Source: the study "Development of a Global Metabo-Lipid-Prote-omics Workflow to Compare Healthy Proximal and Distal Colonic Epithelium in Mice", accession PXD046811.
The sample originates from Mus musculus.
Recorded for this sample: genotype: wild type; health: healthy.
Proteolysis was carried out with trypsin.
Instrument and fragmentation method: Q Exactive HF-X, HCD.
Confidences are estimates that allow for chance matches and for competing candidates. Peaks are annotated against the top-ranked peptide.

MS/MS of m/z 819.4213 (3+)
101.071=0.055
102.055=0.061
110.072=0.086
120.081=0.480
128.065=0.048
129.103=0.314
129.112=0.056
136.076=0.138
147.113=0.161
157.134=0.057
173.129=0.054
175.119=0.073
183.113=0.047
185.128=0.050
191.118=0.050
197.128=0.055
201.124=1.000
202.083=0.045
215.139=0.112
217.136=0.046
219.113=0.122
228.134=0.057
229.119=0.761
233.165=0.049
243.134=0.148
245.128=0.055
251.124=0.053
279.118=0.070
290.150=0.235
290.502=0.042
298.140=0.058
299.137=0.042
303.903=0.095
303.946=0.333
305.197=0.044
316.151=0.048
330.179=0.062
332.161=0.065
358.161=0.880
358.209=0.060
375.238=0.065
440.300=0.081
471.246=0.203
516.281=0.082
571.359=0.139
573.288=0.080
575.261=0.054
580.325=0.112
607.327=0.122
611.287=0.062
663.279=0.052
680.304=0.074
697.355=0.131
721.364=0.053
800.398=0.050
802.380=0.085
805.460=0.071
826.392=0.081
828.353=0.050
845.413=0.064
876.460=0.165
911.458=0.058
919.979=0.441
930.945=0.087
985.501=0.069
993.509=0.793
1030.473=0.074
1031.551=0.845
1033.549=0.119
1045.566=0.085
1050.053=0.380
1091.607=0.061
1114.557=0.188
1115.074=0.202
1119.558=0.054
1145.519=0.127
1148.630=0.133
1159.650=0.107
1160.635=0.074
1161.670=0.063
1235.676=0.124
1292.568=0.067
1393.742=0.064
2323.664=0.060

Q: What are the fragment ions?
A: y1 (175.119) | y5 (571.359) | y7 (805.460) | y9 (1031.551) | y9(2+) (516.281) | y10 (1159.650) | y10(2+) (580.325) | y12 (1393.742) | y15(2+) (876.460) | y16(2+) (919.979) | y17(2+) (993.509) | y18(2+) (1050.053) | y19(2+) (1114.557) | b2 (229.119) | b3 (358.161) | b4 (471.246) | b14(2+) (826.392) | y16-17(2+) (911.458) | a2 (201.124) | internal-SN (202.083) | internal-LE-28 (215.139) | internal-PF-28 (217.136) | internal-LE (243.134) | internal-PF (245.128) | internal-SNP (299.137) | internal-PFS (332.161) | internal-PFSFK (607.327) | imm(E) (102.055) | imm(F) (120.081) | imm(R) (129.112) | imm(Y) (136.076)

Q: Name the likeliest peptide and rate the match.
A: DLELFSNPFSFKPEYAPISVR 99%